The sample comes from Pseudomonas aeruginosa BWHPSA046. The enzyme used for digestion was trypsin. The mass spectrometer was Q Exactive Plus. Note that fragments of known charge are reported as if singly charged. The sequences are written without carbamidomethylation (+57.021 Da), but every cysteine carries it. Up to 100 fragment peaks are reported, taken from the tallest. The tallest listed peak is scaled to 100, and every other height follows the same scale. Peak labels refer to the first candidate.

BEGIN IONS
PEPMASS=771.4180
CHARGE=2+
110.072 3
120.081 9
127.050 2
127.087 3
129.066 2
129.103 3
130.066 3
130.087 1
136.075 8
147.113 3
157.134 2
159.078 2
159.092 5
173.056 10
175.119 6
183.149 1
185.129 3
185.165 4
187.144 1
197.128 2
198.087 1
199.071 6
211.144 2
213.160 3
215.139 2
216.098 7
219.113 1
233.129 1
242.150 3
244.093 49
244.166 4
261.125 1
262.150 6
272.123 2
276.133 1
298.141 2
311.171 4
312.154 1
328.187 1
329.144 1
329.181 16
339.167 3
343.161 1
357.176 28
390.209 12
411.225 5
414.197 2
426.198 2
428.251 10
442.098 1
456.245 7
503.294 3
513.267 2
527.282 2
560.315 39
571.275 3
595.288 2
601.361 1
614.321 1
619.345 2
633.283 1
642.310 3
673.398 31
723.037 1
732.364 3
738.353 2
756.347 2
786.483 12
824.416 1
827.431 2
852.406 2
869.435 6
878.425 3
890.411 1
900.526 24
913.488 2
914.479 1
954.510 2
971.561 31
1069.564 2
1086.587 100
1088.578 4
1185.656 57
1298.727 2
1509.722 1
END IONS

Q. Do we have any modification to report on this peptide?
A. Yes - deamidation on N1.

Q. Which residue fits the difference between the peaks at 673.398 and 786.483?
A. With a residue mass of 113.084, leucine or isoleucine (L/I) matches the gap of 113.085.

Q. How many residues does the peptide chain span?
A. Length: 15 residues.

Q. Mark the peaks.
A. y10 1086.59, y11 1185.66, b3 244.09, y5 560.32, y6 673.40, y9 971.56, b4 357.18, y8 900.53, a4 329.18, y3 390.21, y7 786.48, b2 173.06, a5 428.25, a3 216.10, b5 456.25, b9 869.44, y1 175.12, y2 262.15, internal LV-CO 185.17, y4 503.29, internal LV 213.16, b6 571.28, internal AL 185.13, b4-H2O 339.17, internal IQ 242.15, b7 642.31, b8 756.35, internal AL-CO 157.13, y10-NH3 1069.56, internal DANL 414.20, b9-NH3 852.41, internal GA 129.07, internal LVD 328.19

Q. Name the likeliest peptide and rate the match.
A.
* N(+0.98)GALVDANLLGIQSR, probability 99%

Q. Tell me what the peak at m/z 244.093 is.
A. You are looking at b3 at m/z 244.093, which corresponds to the first 3 residues (NGA), charge 1+.

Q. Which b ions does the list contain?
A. b2, b3, b4, b5, b6, b7, b8 and b9.

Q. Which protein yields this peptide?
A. DNA polymerase I (polA, Q9HT80), residues 527 to 541.